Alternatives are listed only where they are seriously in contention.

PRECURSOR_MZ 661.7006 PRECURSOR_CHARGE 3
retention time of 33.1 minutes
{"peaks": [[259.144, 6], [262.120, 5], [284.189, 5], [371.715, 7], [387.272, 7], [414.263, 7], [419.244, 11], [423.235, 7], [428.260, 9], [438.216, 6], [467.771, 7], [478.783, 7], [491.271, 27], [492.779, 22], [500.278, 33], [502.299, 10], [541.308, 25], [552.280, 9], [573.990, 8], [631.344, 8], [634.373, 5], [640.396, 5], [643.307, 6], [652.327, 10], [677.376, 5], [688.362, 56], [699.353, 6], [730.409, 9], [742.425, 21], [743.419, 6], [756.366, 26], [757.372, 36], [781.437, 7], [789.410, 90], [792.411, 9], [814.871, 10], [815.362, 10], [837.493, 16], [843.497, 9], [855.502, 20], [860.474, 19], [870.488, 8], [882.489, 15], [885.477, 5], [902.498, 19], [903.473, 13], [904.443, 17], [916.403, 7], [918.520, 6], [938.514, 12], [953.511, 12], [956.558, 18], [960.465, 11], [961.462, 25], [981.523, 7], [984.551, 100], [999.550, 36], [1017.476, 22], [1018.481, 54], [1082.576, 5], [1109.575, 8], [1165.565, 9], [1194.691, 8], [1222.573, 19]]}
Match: FPIRVELEPLTGEDLVR
Conf.: 99%
Formula: C90H147N23O27
Monoisotopic mass: 1982.0837 Da
Matched intensity: 52%
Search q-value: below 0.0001
Protein: ATP-dependent protease ATPase subunit HslU (hslU, Q1D801)
Location: 342-358
Measured neutral mass: 1982.080 Da
Residues whose order the peaks leave open: P2-E6, L15-R17
Identified fragments:
b6 2+ 371.715
y3 387.272
b7 2+ 428.260
y9-H2O 2+ 491.271
b8 2+ 492.779
y9 2+ 500.278
y4 502.299
b9 2+ 541.308
y5 631.344
y6 688.362
b6 742.425
y7 789.410
b7-H2O 837.493
b7 855.502
y8-NH3 885.477
y8 902.498
y16 2+ 918.520
a8 956.558
b8 984.551
y9 999.550
b10 1194.691
Apparently also in the isolation window: VGFGGFGFEFTR, charge 2, m/z 660.82; its peaks: y3 423.235, y4 552.280, y6 756.366, y8 960.465, y9 1017.476

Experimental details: The sample was prepared from Myxococcus xanthus. Protease used: trypsin. Fragmentation: HCD; instrument: Orbitrap Exploris 480.